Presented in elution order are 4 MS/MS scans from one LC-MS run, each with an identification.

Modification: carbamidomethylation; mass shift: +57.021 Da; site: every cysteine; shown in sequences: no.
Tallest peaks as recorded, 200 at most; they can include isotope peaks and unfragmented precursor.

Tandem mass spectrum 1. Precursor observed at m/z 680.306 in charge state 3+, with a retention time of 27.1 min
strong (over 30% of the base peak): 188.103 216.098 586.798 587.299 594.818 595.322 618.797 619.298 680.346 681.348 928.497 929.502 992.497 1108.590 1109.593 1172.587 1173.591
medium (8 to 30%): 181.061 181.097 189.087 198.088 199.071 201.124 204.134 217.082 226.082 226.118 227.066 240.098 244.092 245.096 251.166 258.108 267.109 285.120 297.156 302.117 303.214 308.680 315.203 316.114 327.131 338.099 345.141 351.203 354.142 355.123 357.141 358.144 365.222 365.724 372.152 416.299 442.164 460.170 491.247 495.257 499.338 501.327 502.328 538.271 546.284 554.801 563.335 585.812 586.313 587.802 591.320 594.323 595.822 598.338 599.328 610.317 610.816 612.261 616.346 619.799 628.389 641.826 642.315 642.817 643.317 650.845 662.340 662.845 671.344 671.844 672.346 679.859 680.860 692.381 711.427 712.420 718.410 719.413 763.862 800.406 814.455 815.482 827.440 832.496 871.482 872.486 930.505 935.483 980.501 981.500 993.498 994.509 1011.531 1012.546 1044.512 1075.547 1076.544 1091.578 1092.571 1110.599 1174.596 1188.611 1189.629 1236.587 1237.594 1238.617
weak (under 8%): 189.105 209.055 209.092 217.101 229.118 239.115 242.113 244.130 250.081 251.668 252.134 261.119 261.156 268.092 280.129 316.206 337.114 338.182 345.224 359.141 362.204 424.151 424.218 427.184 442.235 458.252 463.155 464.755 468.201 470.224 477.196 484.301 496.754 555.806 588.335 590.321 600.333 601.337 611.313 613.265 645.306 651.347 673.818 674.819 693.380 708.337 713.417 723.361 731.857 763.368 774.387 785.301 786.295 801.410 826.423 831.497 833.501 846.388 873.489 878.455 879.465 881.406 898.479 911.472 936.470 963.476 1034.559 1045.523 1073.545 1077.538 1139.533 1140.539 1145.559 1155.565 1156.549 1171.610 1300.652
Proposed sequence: NTSEQDQPM(+15.99)GGWEM(+15.99)IRK (secure, 99%)
Explained intensity: 32%; Backbone bonds with an ion: 10 of 16; Protein's organism: Homo sapiens; Measured neutral mass: 2037.896 Da
Annotated peaks:
188.103,a2
189.105,a2+i
198.088,b2-18
199.071,b2-17
216.098,b2
217.101,b2+i
285.120,b3-18
303.214,y2
338.182,y5-17(2+)
416.299,y3
464.755,y8-64(2+)
496.754,y8(2+)
499.338,y4-64
563.335,y4
586.798,y10-64(2+)
587.299,y10-64(2+)+i
587.802,y10-64(2+)+2i
618.797,y10(2+)
619.298,y10(2+)+i
619.799,y10(2+)+2i
673.818,y11-18(2+)
692.381,y5
693.380,y5+i
785.301,b7-18
814.455,y6-64
871.482,y7-64
872.486,y7-64+i
873.489,y7-64+2i
878.455,y6
879.465,y6+i
928.497,y8-64
929.502,y8-64+i
930.505,y8-64+2i
935.483,y7
992.497,y8
993.498,y8+i
994.509,y8+2i
1139.533,y9
1140.539,y9+i
1172.587,y10-64
1173.591,y10-64+i
1174.596,y10-64+2i
1236.587,y10
1237.594,y10+i
1300.652,y11-64

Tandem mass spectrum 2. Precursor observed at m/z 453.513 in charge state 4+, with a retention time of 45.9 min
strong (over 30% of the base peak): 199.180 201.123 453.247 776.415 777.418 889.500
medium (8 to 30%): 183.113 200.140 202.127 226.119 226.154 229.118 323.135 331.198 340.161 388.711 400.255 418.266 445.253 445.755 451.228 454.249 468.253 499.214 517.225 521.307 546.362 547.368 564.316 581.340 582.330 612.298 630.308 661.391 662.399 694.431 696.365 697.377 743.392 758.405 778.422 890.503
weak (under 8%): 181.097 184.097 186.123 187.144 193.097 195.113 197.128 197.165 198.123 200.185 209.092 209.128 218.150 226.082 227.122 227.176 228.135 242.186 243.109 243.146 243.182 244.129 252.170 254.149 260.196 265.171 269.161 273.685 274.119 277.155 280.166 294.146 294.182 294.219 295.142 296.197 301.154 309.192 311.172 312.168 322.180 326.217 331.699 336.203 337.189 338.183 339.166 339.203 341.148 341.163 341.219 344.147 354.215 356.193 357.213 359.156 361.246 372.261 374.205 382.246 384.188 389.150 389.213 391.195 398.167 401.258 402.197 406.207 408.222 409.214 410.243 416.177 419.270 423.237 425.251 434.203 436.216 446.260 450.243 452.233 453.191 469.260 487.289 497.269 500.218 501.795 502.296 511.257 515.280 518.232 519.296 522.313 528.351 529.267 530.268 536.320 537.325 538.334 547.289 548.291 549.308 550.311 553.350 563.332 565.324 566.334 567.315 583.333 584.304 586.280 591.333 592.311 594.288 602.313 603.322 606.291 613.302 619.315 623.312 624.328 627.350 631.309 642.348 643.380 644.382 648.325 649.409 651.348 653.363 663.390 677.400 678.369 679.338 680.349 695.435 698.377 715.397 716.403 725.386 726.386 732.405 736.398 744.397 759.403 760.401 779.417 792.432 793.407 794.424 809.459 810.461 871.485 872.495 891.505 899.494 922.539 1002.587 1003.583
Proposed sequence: DLKPQNLLIDDKGTIK (secure, 99%)
Explained intensity: 64%; Backbone bonds with an ion: 12 of 15; Protein's organism: Homo sapiens; Measured neutral mass: 1810.023 Da
Annotated peaks:
186.123,KG internal
198.123,PQ-28 internal
199.180,LL-28 internal
200.140,NL-28 internal
200.185,LL-28 internal+i
201.123,a2
202.127,a2+i
226.119,PQ internal
226.154,KP internal
227.122,PQ internal+i
227.176,LL internal
228.135,NL internal
229.118,b2
242.186,y2-18
243.109,QN internal
244.129,DK internal
260.196,y2
265.171,y5-17(2+)
273.685,y5(2+)
331.198,y6(2+)
331.699,y6(2+)+i
339.203,b3-18
340.161,PQN internal
341.163,PQN internal+i
341.219,NLL internal
344.147,IDD internal
354.215,KPQ internal
356.193,QNL internal
357.213,b3
359.156,DDK internal
361.246,y3
388.711,y7(2+)
389.213,y7(2+)+i
400.255,y4-18
401.258,y4-18+i
402.197,DKGT internal
416.177,DDKG internal
418.266,y4
419.270,y4+i
445.253,y8(2+)
445.755,y8(2+)+i
446.260,y8(2+)+2i
453.247,PQNL internal
454.249,PQNL internal+i
468.253,KPQN internal
469.260,KPQN internal+i
501.795,y9(2+)
502.296,y9(2+)+i
528.351,y5-18
546.362,y5
547.368,y5+i
564.316,b5-18
565.324,b5-18+i
567.315,b10-17(2+)
582.330,b5
583.333,b5+i
624.328,b11-18(2+)
643.380,y6-18
644.382,y6-18+i
661.391,y6
662.399,y6+i
679.338,b6-17
696.365,b6
758.405,y7-18
759.403,y7-18+i
760.401,y7-18+2i
776.415,y7
777.418,y7+i
778.422,y7+2i
792.432,b7-17
809.459,b7
810.461,b7+i
871.485,y8-18
872.495,y8-18+i
889.500,y8
890.503,y8+i
891.505,y8+2i
922.539,b8
1002.587,y9
1003.583,y9+i

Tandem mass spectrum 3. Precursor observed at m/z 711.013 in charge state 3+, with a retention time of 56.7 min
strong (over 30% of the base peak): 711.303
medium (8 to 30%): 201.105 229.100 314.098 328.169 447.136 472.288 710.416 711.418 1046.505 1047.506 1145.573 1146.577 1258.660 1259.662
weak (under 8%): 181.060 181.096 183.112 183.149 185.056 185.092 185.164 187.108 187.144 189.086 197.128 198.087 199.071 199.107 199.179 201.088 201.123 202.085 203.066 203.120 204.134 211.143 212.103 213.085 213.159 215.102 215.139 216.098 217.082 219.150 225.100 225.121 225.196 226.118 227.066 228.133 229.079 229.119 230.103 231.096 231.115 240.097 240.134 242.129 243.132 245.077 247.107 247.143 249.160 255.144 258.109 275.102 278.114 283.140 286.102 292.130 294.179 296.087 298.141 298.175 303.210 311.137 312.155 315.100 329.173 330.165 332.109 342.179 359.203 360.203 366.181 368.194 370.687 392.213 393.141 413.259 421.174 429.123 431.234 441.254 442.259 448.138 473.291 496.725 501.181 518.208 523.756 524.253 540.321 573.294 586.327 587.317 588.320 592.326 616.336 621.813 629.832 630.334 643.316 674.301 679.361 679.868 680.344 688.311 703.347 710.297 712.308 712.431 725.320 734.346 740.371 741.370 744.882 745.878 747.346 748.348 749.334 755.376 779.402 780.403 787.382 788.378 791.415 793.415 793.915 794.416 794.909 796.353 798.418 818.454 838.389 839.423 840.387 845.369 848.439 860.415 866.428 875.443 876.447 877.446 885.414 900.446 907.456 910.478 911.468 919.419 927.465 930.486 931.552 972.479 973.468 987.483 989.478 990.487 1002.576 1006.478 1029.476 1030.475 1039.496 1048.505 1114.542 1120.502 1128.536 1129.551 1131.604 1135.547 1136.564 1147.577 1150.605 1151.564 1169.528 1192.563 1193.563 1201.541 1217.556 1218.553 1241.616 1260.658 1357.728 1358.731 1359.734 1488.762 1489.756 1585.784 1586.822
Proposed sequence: DSEDVPMVLVGNKCDLPSR (secure, 99%)
Explained intensity: 54%; Backbone bonds with an ion: 15 of 18; Protein's organism: Homo sapiens; Measured neutral mass: 2130.017 Da
Annotated peaks:
183.149,LP-28 internal
185.056,b2-18
185.092,PS internal
185.164,VL-28 internal
187.108,DV-28 internal
189.086,SE-28 internal
197.128,VP internal
199.071,SE-18 internal
201.105,PM-28 internal
201.123,DL-28 internal
203.066,b2
203.120,MV-28 internal
211.143,LP internal
213.159,VL internal
215.102,DV internal
217.082,SE internal
227.066,ED-18 internal
228.133,y4-17(2+)
229.100,PM internal
229.119,DL internal
230.103,PM internal+i
231.115,MV internal
245.077,ED internal
298.175,LPS internal
312.155,DVP internal
314.098,b3-18
315.100,b3-18+i
328.169,VPM internal
329.173,VPM internal+i
332.109,b3
342.179,y3-17
359.203,y3
360.203,y3+i
429.123,b4-18
441.254,PMVL internal
442.259,PMVL internal+i
447.136,b4
448.138,b4+i
472.288,y4
473.291,y4+i
523.756,y9(2+)
524.253,y9(2+)+i
540.321,PMVLV internal
573.294,y10(2+)
587.317,y5
629.832,y11(2+)
630.334,y11(2+)+i
679.361,y12(2+)
679.868,y12(2+)+i
744.882,y13(2+)
747.346,y6
748.348,y6+i
793.415,y14(2+)
793.915,y14(2+)+i
794.416,y14(2+)+2i
875.443,y7
876.447,y7+i
877.446,y7+2i
989.478,y8
990.487,y8+i
1029.476,y9-17
1030.475,y9-17+i
1046.505,y9
1047.506,y9+i
1048.505,y9+2i
1128.536,y10-17
1145.573,y10
1146.577,y10+i
1147.577,y10+2i
1258.660,y11
1259.662,y11+i
1260.658,y11+2i
1357.728,y12
1358.731,y12+i
1359.734,y12+2i
1488.762,y13
1489.756,y13+i

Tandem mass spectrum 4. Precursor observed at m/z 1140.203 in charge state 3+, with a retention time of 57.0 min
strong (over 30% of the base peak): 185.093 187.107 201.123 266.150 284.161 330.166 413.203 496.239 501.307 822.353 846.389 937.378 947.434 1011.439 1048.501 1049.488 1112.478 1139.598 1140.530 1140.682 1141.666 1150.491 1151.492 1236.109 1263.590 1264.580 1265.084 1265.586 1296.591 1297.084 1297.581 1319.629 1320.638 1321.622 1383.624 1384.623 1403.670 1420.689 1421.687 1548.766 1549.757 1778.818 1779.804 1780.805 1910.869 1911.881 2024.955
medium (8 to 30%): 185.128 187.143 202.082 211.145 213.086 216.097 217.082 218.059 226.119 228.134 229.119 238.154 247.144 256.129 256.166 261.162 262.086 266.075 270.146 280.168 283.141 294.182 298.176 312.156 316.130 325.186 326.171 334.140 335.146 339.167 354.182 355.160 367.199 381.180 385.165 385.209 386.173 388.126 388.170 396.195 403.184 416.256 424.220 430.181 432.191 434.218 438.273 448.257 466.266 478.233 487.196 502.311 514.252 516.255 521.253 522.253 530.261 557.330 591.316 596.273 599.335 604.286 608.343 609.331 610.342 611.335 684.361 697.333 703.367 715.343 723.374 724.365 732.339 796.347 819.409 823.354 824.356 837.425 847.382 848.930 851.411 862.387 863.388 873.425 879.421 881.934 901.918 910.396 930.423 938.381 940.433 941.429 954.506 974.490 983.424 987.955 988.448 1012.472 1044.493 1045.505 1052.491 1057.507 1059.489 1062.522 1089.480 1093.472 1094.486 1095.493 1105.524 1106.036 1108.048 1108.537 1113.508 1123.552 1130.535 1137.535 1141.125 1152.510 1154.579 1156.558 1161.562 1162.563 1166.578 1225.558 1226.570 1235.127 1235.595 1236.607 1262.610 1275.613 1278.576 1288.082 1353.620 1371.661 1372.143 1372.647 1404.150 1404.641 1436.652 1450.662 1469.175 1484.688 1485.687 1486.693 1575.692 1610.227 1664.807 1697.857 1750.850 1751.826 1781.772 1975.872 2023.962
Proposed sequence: SLPSVETLGCTSVICSDKTGTLTTNQM(+15.99)SVCR (secure, 99%)
Explained intensity: 29%; Backbone bonds with an ion: 18 of 30; Measured neutral mass: 3417.587 Da
Annotated peaks:
201.123,b2
280.168,b3-18
298.176,b3
335.146,y2
367.199,b4-18
385.209,b4
434.218,y3
466.266,b5-18
521.253,y4
522.253,y4+i
604.286,y10-18(2+)
796.347,y6
846.389,y7-64
910.396,y7
947.434,y8-64
987.955,y17(2+)
1011.439,y8
1044.493,b10
1045.505,b10+i
1094.486,y9-18
1095.493,y9-18+i
1105.524,y20-64(2+)
1112.478,y9
1137.535,y20(2+)
1161.562,y10-64
1225.558,y10
1226.570,y10+i
1262.610,y11-64
1264.580,y23-64(2+)
1265.084,y23-64(2+)+i
1265.586,y23-64(2+)+2i
1288.082,y23-17(2+)
1296.591,y23(2+)
1297.084,y23(2+)+i
1297.581,y23(2+)+2i
1383.624,y12
1384.623,y12+i
1403.670,y25(2+)
1420.689,y13-64
1421.687,y13-64+i
1484.688,y13
1485.687,y13+i
1486.693,y13+2i
1750.850,y16-64
1910.869,y17-64
1911.881,y17-64+i
2023.962,y18-64
2024.955,y18-64+i

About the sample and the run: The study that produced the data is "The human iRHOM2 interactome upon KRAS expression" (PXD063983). In terms of species, the sample is from Homo sapiens. Recorded for this sample: material: cells (anti-HA immunoprecipitate); genotype: HA-iRhom2 wild type; treatment: KRAS G12V expression; medium: DMEM high glucose with 10% FBS; extract: anti-HA pull-down, on-bead tryptic digest. Digestion of the proteins employed trypsin. The instrument was Q Exactive, and the fragmentation method was HCD.